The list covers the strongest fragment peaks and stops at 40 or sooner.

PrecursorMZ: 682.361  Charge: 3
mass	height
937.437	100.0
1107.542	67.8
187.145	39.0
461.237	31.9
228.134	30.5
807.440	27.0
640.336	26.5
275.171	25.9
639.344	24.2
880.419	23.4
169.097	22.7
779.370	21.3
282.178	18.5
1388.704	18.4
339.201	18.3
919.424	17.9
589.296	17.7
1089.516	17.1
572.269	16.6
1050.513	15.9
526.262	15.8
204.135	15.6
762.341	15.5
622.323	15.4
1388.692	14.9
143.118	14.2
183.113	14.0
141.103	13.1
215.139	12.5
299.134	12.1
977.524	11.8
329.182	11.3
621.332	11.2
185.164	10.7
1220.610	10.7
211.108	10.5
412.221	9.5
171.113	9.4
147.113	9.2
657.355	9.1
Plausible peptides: {"LNTGASIPAIGLGTW(kyn)QGEAGK": "90%"}
Formula: C89H145N25O30; Explained intensity: 80%; Bonds covered: 14 of 20; Protein match: NADP-dependent oxidoreductase domain-containing protein (BJF96_g9469, A0A2J8DSQ4); Protein's organism: Verticillium dahliae
Ion assignments:
  141.103 internal-PA-CO
  143.118 internal-IG-CO
  147.113 y1
  169.097 internal-PA
  171.113 internal-IG
  204.135 y2
  211.108 b2-NH3
  228.134 b2
  275.171 y3
  329.182 b3
  339.201 internal-PAIG
  461.237 y5
  526.262 b6-H2O
  572.269 y6-NH3
  589.296 y6
  639.344 b7-H2O
  640.336 b7-NH3
  657.355 b7
  762.341 y7-NH3
  779.370 y7
  807.440 b9-H2O
  880.419 y8
  919.424 y9-H2O
  937.437 y9
  1050.513 y10
  1089.516 y11-H2O
  1107.542 y11
  1220.610 y12
  1388.704 y14

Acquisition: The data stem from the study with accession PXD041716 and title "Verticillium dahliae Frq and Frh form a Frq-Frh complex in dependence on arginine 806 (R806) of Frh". The material is from Verticillium dahliae JR2. The study tests whether the clock proteins Frq and Frh of the plant pathogenic fungus Verticillium dahliae form a complex, and whether this depends on arginine 806 of Frh. GFP pull-downs from strains expressing Frh-GFP or Frh(R806H)-GFP were compared with a wild-type control carrying free GFP, in three biological replicates. Protein cleavage by trypsin. Measured on Q Exactive HF. Peaks come from MaxQuant's processed lists, in which most multiply charged fragments are given as 1+.